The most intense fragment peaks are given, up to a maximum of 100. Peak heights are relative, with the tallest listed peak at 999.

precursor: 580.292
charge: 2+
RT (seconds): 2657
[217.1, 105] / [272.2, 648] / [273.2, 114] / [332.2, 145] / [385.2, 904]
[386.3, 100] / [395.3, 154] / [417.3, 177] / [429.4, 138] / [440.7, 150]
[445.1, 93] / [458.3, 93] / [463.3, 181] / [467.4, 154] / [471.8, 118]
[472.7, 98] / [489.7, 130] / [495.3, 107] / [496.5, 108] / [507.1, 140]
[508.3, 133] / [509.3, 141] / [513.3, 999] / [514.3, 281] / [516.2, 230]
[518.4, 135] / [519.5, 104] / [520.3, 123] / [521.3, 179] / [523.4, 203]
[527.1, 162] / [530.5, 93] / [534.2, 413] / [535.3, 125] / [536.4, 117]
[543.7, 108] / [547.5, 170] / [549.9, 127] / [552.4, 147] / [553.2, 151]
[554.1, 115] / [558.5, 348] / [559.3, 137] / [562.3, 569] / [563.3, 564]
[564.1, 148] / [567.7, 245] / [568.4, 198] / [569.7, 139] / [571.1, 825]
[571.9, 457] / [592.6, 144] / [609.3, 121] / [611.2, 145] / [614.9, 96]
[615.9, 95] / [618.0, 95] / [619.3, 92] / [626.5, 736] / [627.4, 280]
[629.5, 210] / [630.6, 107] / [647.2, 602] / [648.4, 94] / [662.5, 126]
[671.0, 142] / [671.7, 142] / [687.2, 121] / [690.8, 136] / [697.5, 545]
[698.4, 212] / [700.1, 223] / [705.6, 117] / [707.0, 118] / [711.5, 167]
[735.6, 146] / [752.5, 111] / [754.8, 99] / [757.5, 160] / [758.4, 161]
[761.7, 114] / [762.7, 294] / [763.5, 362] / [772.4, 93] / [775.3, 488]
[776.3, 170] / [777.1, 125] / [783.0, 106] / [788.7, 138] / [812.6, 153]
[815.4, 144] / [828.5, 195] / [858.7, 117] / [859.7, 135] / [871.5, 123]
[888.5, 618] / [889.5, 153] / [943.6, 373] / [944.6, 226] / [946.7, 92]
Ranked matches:
- TDDMALQLPR, probability 99%
Modified residues: none
Formula: C48H82N14O17S
Monoisotopic mass: 1158.5703 Da
Share of listed intensity explained: 46%
Cleavages seen: 7 of 9
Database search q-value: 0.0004
Interpreted peaks: b2 (217.1); y2 (272.2); b3 (332.2); y3 (385.2); y3 13C (386.3); b4-H2O (445.1); y4-H2O (495.3); y4 (513.3); y4 13C (514.3); b5-H2O (516.2); b5 (534.2); b5 13C (535.3); parent-H2O²⁺ (571.1); y5 (626.5); y5 13C (627.4); b6 (647.2); b6 13C (648.4); y6 (697.5); y6 13C (698.4); b7-NH3 (758.4); b7 (775.3); b7 13C (776.3); y7 (828.5); b8-NH3 (871.5); b8 (888.5); b8 13C (889.5); y8 (943.6); y8 13C (944.6)

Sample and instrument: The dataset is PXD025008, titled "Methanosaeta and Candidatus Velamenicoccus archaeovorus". Sample details: run type: fraction series; organism: Methanosaeta and Candidatus Velamenicoccus archaeovorus (enrichment culture); material: cells; medium: methanogenic medium with limonene as carbon source; fraction: gel slice 01. The peptides result from digestion with trypsin. Note that the data were acquired on LTQ Orbitrap Velos with CID fragmentation. Fragments were measured at unit resolution, so match them within 0.5 m/z.